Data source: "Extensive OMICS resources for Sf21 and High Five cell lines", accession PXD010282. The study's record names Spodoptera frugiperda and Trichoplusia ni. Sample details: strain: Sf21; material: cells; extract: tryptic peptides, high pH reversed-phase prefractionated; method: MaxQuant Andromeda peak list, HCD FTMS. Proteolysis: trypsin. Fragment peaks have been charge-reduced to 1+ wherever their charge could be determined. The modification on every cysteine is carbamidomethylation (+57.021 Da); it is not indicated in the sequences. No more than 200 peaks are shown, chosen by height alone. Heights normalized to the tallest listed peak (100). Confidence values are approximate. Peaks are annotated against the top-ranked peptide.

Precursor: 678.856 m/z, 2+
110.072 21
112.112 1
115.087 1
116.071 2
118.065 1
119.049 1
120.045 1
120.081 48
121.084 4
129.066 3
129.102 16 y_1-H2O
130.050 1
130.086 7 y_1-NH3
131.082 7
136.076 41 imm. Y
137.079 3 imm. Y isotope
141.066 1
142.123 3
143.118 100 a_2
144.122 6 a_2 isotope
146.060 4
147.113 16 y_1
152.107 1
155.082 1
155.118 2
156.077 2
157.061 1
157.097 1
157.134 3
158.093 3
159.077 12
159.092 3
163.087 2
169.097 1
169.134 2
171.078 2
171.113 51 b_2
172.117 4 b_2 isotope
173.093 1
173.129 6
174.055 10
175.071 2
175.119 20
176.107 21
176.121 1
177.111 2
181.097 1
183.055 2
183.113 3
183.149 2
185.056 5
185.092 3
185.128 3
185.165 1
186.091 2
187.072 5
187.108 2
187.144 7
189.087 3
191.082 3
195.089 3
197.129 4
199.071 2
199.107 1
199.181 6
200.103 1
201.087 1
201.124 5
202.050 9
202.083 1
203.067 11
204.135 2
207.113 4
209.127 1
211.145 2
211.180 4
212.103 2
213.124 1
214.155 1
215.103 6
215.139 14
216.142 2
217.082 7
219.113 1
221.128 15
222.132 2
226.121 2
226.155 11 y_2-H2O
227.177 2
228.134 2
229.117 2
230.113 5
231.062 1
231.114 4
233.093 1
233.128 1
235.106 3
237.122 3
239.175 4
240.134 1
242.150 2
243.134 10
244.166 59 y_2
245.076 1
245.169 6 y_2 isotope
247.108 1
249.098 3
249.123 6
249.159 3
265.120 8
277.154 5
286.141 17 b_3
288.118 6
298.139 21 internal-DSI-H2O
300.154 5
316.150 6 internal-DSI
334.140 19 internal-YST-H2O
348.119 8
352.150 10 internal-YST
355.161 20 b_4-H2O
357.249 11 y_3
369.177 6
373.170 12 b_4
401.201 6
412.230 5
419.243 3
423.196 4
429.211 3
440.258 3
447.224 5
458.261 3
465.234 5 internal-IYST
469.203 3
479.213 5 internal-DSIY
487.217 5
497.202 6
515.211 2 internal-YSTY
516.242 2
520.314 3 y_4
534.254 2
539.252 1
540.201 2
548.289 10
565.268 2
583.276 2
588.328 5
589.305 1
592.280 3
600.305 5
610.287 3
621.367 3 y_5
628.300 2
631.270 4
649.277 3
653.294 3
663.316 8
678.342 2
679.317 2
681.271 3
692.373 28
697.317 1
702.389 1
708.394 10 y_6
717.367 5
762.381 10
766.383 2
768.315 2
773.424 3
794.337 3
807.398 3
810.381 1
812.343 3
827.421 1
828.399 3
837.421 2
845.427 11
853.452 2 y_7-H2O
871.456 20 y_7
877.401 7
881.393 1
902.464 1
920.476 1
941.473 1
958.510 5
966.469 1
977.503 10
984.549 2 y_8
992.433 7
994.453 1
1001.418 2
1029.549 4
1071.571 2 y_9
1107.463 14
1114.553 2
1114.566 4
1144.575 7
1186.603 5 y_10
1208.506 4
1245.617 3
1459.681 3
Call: AVDSIYSTYLPK, 99%
Modified residues: none
Elemental formula: C63H97N13O20
Residues whose order the peaks leave open: A1-V2